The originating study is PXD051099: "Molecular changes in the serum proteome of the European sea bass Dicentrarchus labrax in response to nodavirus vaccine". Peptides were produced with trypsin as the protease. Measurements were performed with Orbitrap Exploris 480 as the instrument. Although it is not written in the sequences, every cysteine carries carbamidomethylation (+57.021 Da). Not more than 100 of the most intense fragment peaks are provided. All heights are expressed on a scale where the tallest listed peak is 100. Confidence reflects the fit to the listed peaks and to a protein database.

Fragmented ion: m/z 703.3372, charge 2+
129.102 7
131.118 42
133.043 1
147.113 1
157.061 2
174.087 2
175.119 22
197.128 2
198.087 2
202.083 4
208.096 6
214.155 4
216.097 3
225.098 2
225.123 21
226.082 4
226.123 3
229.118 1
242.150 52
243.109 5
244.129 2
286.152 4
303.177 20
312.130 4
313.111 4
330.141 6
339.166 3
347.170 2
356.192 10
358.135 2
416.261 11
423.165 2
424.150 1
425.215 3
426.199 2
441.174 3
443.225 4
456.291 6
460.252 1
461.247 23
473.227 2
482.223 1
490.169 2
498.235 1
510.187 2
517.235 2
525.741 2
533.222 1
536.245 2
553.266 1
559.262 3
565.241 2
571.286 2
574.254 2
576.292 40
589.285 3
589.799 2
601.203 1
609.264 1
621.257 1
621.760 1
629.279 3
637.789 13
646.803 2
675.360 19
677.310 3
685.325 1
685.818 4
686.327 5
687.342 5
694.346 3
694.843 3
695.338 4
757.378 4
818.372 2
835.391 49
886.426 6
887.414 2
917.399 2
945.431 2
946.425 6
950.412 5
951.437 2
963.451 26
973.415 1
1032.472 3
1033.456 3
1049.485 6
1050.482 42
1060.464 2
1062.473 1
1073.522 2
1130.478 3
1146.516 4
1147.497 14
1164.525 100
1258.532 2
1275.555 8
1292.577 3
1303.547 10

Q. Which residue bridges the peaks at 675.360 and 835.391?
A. A difference of 160.031 is observed; it matches cysteine (C) with carbamidomethylation, residue mass 160.031.

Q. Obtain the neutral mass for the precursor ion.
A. With 1.00728 as the proton mass, (m/z − 1.00728) × 2 = 1404.660 Da.

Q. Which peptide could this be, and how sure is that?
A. LQNSQCVCIQR
Confidence: very high

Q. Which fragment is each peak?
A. 175.119 -> y1 | 303.177 -> y2 | 416.261 -> y3 | 576.292 -> y4 | 675.360 -> y5 | 835.391 -> y6 | 963.451 -> y7 | 482.223 -> y7 2+ | 1050.482 -> y8 | 525.741 -> y8 2+ | 1164.525 -> y9 | 1292.577 -> y10 | 242.150 -> b2 | 356.192 -> b3 | 443.225 -> b4 | 571.286 -> b5 | 286.152 -> y2-NH3 | 559.262 -> y4-NH3 | 818.372 -> y6-NH3 | 946.425 -> y7-NH3 | 1032.472 -> y8-H2O | 1033.456 -> y8-NH3 | 517.235 -> y8-NH3 2+ | 1146.516 -> y9-H2O | 1147.497 -> y9-NH3 | 574.254 -> y9-NH3 2+ | 1275.555 -> y10-NH3 | 637.789 -> y10-H2O 2+ | 225.123 -> b2-NH3 | 339.166 -> b3-NH3 | 425.215 -> b4-H2O | 426.199 -> b4-NH3 | 214.155 -> a2 | 174.087 -> int NS-CO | 198.087 -> int SQ-H2O | 202.083 -> int NS | 216.097 -> int SQ | 243.109 -> int QN | 312.130 -> int QNS-H2O | 330.141 -> int QNS | 490.169 -> int NSQC | 533.222 -> int CVCI | 133.043 -> imm. C(cam)

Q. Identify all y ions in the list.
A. y1, y2, y3, y4, y5, y6, y7, y8, y9 and y10.

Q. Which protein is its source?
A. Complement component 6, duplicate 2 (LOC127370008, A0A8C4NZE6), residues 880 to 890.

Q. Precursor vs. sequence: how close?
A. Calc. m/z 703.3374, error -0.3 ppm.